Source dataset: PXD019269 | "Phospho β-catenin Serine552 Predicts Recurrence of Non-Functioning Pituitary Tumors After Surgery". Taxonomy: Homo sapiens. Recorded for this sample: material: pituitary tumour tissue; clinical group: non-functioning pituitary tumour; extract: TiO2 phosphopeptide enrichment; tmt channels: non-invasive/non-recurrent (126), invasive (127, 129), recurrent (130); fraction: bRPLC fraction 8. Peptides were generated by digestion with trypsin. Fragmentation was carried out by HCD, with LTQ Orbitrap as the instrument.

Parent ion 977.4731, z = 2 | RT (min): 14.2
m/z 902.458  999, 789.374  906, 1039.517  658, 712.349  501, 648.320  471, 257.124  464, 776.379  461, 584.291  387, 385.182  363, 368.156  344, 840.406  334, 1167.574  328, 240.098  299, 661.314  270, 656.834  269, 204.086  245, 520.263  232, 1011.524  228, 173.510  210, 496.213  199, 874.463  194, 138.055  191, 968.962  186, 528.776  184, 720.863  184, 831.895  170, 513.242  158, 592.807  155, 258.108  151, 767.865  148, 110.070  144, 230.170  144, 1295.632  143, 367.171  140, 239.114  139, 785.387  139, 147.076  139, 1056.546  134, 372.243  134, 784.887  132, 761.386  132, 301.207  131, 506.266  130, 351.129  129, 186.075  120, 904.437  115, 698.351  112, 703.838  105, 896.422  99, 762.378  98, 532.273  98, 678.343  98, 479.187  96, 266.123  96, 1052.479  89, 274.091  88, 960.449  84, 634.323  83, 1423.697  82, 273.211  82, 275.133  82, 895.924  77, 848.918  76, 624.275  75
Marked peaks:
ion	m/z
b6	902.458
b5	789.374
b7	1039.517
b10^2+	712.349
b9^2+	648.320
y2-H2O	257.124
b11^2+	776.379
b8^2+	584.291
y3-H2O	385.182
b12^2+	840.406
b8	1167.574
b4	661.314
b7^2+	520.263
a7	1011.524
a6	874.463
parent-NH3^2+	968.962
b12-NH3^2+	831.895
y4-H2O	513.242
y2-NH3	258.108
b11-NH3^2+	767.865
H immonium	110.070
cleaved tag	230.170
b9	1295.632
y1	147.076
b2	372.243
b1	301.207
b13^2+	904.437
b10-NH3^2+	703.838
b13-NH3^2+ 13C	896.422
b3	532.273
internal HQ	266.123
y8	1052.479
b10	1423.697
a1	273.211
y2	275.133
b13-NH3^2+	895.924
Best hit: [+229.1629]-AAC[+57.0215]EQLHQQQQQQQ (confident, 99%)
PTMs: a TMT 6/10/11-plex tag on the N-terminus and carbamidomethylation on C3; Chemical formula: C76[13C]4H129N26[15N]O28S; Bonds covered: 13 of 13; Protein match: Transcriptional activator protein Pur-alpha (PURA, Q00577); Organism: Homo sapiens